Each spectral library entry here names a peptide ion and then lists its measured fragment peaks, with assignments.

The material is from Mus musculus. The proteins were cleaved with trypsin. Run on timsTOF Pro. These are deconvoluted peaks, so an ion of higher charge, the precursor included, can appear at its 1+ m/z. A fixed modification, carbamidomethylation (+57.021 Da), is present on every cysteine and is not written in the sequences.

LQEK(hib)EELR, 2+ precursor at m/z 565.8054
242.15 53 b2
288.20 41 y2
371.19 39 b3
417.25 39 y3
437.21 12
455.21 20
472.24 12 internal-QEK(hib)
491.25 13
523.28 10
547.29 39
584.26 10
585.32 46 b4
714.36 17 b5
760.42 281 y5
844.41 17
853.44 18
871.45 100 y6-H2O
889.46 999 y6
956.49 25 b7
964.48 14
982.49 41
999.50 175
999.51 11 y7-H2O
1017.52 301 y7
1054.54 22
1077.55 28
1095.57 245
1113.58 241
Probability correct: 90%

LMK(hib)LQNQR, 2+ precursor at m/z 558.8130
217.13 11 a2
245.13 12 b2
286.17 52
300.23 14
303.17 37 y2
328.23 20
356.19 17 internal-LQN
390.22 10
399.26 27
399.27 20
414.25 10
417.22 57 y3
428.24 22 y6-NH3++
437.25 74
459.26 166 b3
484.23 16
485.27 10
494.26 24
502.29 29
504.81 12
523.30 17
528.25 13 y4-NH3
545.28 274 y4
550.27 14
572.34 57 b4
576.32 22
623.32 26
627.26 13
631.34 23
641.33 37 y5-NH3
658.36 472 y5
700.41 25 b5
704.38 11
718.37 115
729.40 15
814.45 15 b6
815.45 21
831.45 240
854.48 23
872.49 457 y6
883.48 12
903.33 13
917.49 11
942.45 14
1003.51 35
1003.53 127 y7
1006.56 22
1013.52 14
1099.59 110
1116.62 999 parent
Probability correct: 90%